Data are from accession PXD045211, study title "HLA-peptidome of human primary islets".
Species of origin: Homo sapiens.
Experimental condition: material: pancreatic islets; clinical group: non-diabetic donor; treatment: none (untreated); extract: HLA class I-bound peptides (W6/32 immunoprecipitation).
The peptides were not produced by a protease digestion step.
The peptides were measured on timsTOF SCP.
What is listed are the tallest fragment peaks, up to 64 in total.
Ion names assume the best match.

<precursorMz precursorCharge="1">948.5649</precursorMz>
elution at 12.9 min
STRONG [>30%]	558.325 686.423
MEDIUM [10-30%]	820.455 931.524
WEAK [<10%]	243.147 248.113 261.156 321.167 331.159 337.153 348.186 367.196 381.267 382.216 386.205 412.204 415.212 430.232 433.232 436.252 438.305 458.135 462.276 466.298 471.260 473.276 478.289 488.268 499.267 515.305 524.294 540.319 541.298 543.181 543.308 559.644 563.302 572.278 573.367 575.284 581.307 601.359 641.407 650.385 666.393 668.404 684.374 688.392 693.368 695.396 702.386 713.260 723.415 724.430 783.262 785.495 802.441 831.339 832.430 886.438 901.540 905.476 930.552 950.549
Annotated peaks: [(243.147, "y2-18"), (261.156, "y2"), (348.186, "y3"), (438.305, "int. VKPL"), (471.260, "b4-17"), (488.268, "b4"), (540.319, "y5-18"), (541.298, "y5-17"), (558.325, "y5"), (573.367, "a5"), (601.359, "b5"), (668.404, "y6-18"), (686.423, "y6"), (688.392, "b6"), (785.495, "y7"), (802.441, "b7"), (930.552, "precursor-18"), (931.524, "precursor-17")]
Candidates:
- YVKPLSNK, almost certain
Mods: none
Calculated monoisotopic mass: 947.5440 Da
Precursor mass error: +14.3 ppm
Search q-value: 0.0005
Species: Homo sapiens
Residues the ladder does not order: none